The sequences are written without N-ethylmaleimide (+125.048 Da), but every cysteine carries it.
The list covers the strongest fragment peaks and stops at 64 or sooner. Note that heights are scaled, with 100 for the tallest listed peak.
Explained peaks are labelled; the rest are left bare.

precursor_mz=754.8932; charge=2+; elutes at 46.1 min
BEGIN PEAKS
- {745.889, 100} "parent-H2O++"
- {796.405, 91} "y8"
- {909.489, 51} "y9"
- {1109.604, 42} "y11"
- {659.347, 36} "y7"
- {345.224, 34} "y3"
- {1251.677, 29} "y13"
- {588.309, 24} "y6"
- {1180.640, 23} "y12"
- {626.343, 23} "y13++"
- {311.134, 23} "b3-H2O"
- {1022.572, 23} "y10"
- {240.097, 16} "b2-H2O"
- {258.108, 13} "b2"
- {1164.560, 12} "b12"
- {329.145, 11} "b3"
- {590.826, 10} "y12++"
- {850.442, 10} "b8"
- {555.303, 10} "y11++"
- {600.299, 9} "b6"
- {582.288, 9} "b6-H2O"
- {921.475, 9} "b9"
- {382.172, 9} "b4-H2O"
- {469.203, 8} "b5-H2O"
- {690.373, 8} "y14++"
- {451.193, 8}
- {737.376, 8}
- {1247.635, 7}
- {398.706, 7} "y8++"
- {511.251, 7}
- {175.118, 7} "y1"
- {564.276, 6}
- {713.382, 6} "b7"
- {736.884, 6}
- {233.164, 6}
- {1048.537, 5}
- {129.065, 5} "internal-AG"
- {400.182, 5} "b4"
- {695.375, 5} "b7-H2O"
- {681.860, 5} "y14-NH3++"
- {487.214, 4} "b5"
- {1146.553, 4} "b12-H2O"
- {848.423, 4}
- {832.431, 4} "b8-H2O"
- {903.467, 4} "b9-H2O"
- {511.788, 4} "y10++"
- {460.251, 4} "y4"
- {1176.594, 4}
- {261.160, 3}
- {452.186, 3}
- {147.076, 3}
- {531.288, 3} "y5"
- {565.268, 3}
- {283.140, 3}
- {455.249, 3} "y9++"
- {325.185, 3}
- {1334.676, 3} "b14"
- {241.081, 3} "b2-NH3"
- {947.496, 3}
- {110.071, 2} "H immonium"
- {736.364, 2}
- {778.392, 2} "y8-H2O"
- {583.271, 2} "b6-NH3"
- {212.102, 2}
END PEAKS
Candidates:
- EQAASLIHAGADGLR	near certain
Mods: none
Molecular formula: C63H105N21O22
Theoretical neutral mass: 1507.7743 Da
Explained intensity: 89%
Precursor neutral mass: 1507.772 Da
Residues whose order the peaks leave open: G13-L14

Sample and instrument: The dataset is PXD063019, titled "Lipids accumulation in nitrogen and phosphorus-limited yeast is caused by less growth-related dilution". Species listed for the study: Yarrowia lipolytica and Rhodotorula toruloides. Sample details: strain: IFO0880; material: cells; method: label-free data-dependent acquisition, Orbitrap Fusion Lumos. Protein digestion was performed with trypsin. The method of fragmentation was HCD.